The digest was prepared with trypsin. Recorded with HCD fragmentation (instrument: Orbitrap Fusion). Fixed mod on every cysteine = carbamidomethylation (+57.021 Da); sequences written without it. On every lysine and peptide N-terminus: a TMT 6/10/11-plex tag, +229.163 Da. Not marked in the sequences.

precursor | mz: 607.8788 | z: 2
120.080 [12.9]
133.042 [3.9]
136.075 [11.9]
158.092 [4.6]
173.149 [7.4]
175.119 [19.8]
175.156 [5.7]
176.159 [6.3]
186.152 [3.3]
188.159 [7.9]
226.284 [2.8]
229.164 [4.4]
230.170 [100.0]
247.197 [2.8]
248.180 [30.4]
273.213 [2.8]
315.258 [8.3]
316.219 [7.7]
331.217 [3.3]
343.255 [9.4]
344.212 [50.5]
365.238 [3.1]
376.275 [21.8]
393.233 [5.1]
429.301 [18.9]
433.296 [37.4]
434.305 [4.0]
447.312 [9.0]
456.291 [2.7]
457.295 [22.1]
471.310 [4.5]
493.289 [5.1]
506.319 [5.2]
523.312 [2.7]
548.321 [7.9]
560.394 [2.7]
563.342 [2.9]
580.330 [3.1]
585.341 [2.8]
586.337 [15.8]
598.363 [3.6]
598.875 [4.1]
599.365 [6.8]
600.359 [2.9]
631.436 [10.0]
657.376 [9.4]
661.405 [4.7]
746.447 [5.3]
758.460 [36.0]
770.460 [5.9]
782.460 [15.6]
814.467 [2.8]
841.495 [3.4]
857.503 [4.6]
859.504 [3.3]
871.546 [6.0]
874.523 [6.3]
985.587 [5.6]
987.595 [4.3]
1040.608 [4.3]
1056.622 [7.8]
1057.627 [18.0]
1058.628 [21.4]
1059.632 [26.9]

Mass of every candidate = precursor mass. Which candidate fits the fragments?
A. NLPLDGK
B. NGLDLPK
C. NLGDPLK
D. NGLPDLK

A. Match counts for b and y ions: 9 for A, 3 for B, 5 for C and 3 for D.

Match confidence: 99%
Annotation:
230.170	intact tag
316.219	a1
344.212	b1
376.275	y1
429.301	a2
433.296	y2
457.295	b2
548.321	y3
598.875	prec-H2O++
599.365	prec-NH3++
661.405	y4
758.460	y5
782.460	b5
871.546	y6